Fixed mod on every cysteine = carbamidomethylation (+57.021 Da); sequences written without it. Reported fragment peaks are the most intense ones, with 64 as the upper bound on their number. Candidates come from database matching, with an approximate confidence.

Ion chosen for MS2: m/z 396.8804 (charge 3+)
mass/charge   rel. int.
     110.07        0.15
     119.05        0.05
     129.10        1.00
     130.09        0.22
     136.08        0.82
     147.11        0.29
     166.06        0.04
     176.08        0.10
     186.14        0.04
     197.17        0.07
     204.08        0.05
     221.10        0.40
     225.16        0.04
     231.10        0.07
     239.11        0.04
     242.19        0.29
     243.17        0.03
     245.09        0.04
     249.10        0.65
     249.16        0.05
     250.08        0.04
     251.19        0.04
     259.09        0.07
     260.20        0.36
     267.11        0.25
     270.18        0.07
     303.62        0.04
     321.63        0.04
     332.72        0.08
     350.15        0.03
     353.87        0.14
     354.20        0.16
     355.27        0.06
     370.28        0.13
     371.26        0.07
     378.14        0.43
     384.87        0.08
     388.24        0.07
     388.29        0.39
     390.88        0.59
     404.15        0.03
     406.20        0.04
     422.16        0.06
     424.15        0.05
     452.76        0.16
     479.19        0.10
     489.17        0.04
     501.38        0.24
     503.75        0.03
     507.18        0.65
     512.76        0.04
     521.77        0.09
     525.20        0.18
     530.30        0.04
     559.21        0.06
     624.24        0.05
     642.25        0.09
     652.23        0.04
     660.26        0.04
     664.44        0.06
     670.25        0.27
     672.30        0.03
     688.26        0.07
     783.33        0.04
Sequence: EHEEYLKLK
Posterior probability: 0.99
Formula: C54H85N13O17
Calculated mass: 1187.6186 Da
Precursor mass error: +0.6 ppm
Matched intensity: 84%
Bond coverage: 7 of 8
Residues whose order the peaks leave open: none
Interpreted peaks: imm H = 110.07; y1-H2O = 129.10; y1-NH3 = 130.09; imm Y = 136.08; y1 = 147.11; y3-NH3²⁺ = 186.14; internal EE-CO = 231.10; a2 = 239.11; y2-H2O = 242.19; y2-NH3 = 243.17; b2-H2O = 249.10; y4²⁺ = 251.19; internal EE = 259.09; y2 = 260.20; b2 = 267.11; y5²⁺ = 332.72; y8³⁺ = 353.87; y8³⁺+i = 354.20; internal LKL = 355.27; y3-H2O = 370.28; y3-NH3 = 371.26; b3-H2O = 378.14; y6-H2O²⁺ = 388.24; y3 = 388.29; p-H2O³⁺ = 390.88; internal EEY-H2O = 404.15; internal EEY = 422.16; y7-H2O²⁺ = 452.76; y4 = 501.38; b4-H2O = 507.18; b8-H2O²⁺ = 512.76; b8²⁺ = 521.77; b4 = 525.20; y8²⁺ = 530.30; internal HEEY = 559.21; a5 = 660.26; y5 = 664.44; b5-H2O = 670.25; b5 = 688.26; b6-H2O = 783.33

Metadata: The origin of the sample is Homo sapiens. The digest was prepared with trypsin. The experiment used HCD for fragmentation.